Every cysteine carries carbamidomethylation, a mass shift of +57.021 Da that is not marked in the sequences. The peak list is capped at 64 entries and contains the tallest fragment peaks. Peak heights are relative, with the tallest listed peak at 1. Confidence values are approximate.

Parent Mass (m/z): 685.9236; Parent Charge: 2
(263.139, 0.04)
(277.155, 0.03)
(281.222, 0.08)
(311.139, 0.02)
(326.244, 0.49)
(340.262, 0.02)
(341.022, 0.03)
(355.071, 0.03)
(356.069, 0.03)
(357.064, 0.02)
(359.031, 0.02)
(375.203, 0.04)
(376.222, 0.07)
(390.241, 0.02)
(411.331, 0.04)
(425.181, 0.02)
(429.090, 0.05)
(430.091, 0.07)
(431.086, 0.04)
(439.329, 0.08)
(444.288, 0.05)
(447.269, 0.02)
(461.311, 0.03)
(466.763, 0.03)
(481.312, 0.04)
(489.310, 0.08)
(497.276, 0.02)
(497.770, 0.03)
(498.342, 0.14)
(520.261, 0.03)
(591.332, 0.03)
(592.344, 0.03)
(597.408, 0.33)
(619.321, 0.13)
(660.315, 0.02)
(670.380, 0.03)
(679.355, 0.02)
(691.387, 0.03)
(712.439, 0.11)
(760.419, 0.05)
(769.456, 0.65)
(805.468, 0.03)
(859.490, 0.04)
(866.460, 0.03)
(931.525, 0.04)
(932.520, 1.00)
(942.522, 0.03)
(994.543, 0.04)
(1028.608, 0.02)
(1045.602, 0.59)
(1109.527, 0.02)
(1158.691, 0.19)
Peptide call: VLILYGDVPLLR (confidence 99%)
Modified residues: none; Chemical formula: C66H111N15O16; Calculated mass: 1369.8333 Da; Explained intensity: 73%; Bond coverage: 7 of 11; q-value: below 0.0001; From protein: Bifunctional protein GlmU (glmU, Q1DCI1); Protein positions: 102-113; Protein's organism: Myxococcus xanthus; Observed mass: 1369.833 Da; Residues whose order the peaks leave open: V1-L2, P9-R12
Peak labels:
277.16 → internal LY
326.24 → b3
340.26 → internal LIL
390.24 → internal ILY
411.33 → a4
439.33 → b4
466.76 → y8^2
481.31 → y4-NH3
498.34 → y4
597.41 → y5
712.44 → y6
769.46 → y7
932.52 → y8
1045.60 → y9
1158.69 → y10

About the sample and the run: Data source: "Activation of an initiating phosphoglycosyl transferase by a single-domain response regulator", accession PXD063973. In terms of species, the sample is from Myxococcus xanthus DK 1622. Sample conditions: strain: DK1622 background; material: cells. The proteins underwent trypsin digestion. MS/MS on Orbitrap Exploris 480, fragmentation by HCD.